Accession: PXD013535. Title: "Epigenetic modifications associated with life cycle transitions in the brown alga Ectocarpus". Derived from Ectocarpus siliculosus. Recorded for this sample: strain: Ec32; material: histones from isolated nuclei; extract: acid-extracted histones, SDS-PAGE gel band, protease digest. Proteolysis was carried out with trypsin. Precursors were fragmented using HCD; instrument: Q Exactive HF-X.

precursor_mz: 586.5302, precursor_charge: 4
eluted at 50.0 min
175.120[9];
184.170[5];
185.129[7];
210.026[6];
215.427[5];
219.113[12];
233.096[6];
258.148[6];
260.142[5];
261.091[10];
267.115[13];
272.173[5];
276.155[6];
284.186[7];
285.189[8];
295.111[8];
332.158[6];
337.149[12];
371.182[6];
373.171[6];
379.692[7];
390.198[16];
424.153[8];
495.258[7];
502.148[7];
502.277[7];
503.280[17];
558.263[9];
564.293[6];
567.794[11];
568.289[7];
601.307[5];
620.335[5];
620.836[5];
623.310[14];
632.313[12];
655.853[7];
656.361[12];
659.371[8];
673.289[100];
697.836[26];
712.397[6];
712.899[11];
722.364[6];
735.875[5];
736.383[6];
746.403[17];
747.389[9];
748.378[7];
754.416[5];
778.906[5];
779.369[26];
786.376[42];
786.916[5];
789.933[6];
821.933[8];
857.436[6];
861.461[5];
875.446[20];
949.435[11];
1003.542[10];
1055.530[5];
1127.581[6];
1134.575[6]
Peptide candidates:
1. TREGNDLYMEMKESGVINEK (0.99)
Theoretical neutral mass: 2342.0882 Da; Mass error: +1.5 ppm; Intensity explained: 64%; Bond coverage: 13 of 19; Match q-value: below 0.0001; Protein: ATP synthase subunit beta, chloroplastic (atpB, D1J7B4); Position in protein: 195-214; Taxon: Ectocarpus siliculosus; Neutral mass: 2342.092 Da; Order not shown by the fragments: T1-N5, G15-V16, E19-K20
Peak identities:
- internal ME-CO, 233.096
- y(2)-H2O, 258.148
- internal MK, 260.142
- internal ME, 261.091
- internal YM-CO, 267.115
- y(2), 276.155
- internal YM, 295.111
- b(6) 2+, 337.149
- y(3)-NH3, 373.171
- y(3), 390.198
- internal YME, 424.153
- y(9) 2+, 502.277
- y(4), 503.280
- b(5), 558.263
- y(10) 2+, 567.794
- y(11)-H2O 2+, 623.310
- y(11) 2+, 632.313
- y(6), 659.371
- b(6), 673.289
- y(12) 2+, 697.836
- y(7), 746.403
- y(13) 2+, 779.369
- b(7), 786.376
- y(8)-H2O, 857.436
- y(8), 875.446
- b(8), 949.435
- y(9), 1003.542
- y(10), 1134.575